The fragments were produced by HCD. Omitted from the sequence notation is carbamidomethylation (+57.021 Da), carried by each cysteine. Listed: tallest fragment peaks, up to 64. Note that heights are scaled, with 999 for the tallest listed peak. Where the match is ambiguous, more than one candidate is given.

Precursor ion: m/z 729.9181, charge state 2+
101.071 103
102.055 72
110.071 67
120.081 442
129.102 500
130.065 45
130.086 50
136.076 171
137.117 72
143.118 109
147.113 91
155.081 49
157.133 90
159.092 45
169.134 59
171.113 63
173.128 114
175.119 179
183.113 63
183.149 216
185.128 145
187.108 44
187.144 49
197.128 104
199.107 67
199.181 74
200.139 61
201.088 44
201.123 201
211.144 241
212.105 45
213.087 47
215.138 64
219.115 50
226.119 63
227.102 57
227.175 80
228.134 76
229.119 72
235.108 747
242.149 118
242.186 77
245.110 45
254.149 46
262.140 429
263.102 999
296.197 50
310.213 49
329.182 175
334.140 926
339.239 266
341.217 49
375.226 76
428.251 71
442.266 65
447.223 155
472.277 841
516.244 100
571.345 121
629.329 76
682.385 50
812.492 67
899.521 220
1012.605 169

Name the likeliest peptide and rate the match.
DFALLSLQVPLKD (99%)

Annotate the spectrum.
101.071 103 immonium Q
102.055 72 none
110.071 67 none
120.081 442 immonium F
129.102 500 none
130.065 45 none
130.086 50 none
136.076 171 none
137.117 72 none
143.118 109 none
147.113 91 none
155.081 49 none
157.133 90 int. AL-CO
159.092 45 none
169.134 59 int. VP-CO
171.113 63 none
173.128 114 int. LS-CO
175.119 179 none
183.113 63 int. LS-H2O
183.149 216 int. PL-CO
185.128 145 int. AL
187.108 44 none
187.144 49 none
197.128 104 int. VP
199.107 67 none
199.181 74 int. LL-CO
200.139 61 int. QV-CO
201.088 44 none
201.123 201 int. LS
211.144 241 int. PL
212.105 45 none
213.087 47 none
215.138 64 none
219.115 50 int. FA
226.119 63 none
227.102 57 none
227.175 80 int. LL
228.134 76 int. QV
229.119 72 none
235.108 747 a2
242.149 118 int. LQ
242.186 77 int. LK
245.110 45 y2-NH3
254.149 46 none
262.140 429 y2
263.102 999 b2
296.197 50 none
310.213 49 int. VPL
329.182 175 int. SLQ
334.140 926 b3
339.239 266 int. PLK
341.217 49 int. LQV
375.226 76 y3
428.251 71 int. SLQV
442.266 65 int. LSLQ
447.223 155 b4
472.277 841 y4
516.244 100 none
571.345 121 y5
629.329 76 b6-H2O
682.385 50 none
812.492 67 y7
899.521 220 y8
1012.605 169 y9

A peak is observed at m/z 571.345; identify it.
Ion: y5. m/z: 571.345. Corresponds to the last 5 residues (VPLKD), charge 1+.

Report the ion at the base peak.
The peak at m/z 263.102 is the ion b2, which here means the first 2 residues (DF), charge 1+.

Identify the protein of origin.
Complement C4-A (C4A, P0C0L4), residues 81 to 93; number of other genes with the same peptide: 1.